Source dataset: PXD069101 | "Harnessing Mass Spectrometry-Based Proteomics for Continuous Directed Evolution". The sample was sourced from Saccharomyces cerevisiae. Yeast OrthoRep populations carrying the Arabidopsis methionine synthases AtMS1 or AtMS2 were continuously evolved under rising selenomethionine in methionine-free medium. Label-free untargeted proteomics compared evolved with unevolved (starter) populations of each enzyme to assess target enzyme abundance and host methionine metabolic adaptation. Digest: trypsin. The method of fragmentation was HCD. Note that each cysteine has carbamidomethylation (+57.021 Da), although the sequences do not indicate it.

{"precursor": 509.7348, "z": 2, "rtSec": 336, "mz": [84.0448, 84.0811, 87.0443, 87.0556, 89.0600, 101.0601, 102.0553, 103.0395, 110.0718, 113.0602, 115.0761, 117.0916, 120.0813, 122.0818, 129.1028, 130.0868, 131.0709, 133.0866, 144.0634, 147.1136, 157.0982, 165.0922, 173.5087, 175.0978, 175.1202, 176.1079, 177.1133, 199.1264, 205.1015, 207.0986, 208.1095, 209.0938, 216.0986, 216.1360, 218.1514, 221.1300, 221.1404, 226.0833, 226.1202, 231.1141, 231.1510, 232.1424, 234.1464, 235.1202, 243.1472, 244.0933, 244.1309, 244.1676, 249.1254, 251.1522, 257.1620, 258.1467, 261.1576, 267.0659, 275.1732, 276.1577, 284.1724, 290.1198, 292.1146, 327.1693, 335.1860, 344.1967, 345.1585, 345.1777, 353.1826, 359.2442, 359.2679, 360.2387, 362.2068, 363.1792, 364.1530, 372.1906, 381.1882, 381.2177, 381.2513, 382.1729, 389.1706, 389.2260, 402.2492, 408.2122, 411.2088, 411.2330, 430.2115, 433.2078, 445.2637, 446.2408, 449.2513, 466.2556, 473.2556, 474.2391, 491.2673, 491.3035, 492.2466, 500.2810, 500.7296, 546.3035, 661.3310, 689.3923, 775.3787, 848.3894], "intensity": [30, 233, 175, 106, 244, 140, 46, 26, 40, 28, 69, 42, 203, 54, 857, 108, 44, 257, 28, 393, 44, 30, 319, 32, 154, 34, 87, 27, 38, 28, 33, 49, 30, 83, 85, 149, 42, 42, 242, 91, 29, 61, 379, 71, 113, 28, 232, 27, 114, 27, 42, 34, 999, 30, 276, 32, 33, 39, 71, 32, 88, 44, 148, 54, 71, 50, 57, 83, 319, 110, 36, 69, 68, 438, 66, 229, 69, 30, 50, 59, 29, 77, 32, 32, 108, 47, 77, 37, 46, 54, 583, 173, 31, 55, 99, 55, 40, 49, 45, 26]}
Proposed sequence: ENNDADKGR
Confidence: 90%
Modified residues: none | Formula: C38H63N15O18 | Precursor mass error: +7.4 ppm | Bonds covered: 6 of 8 | Taxon: Saccharomyces cerevisiae | Neutral mass: 1017.455 Da | Order not fixed by the main ion series: E1-N2, A5-D6
Interpreted peaks:
| m/z | ion |
|---|---|
| 84.04 | E-18 immonium |
| 84.08 | K-17 immonium |
| 87.06 | N immonium |
| 102.06 | a1 |
| 175.12 | y1 |
| 216.10 | a2 |
| 226.08 | b2-18 |
| 232.14 | y2 |
| 244.09 | b2 |
| 360.24 | y3 |
| 500.73 | parent-18^2 |
| 546.30 | y5 |
| 661.33 | y6 |
| 775.38 | y7 |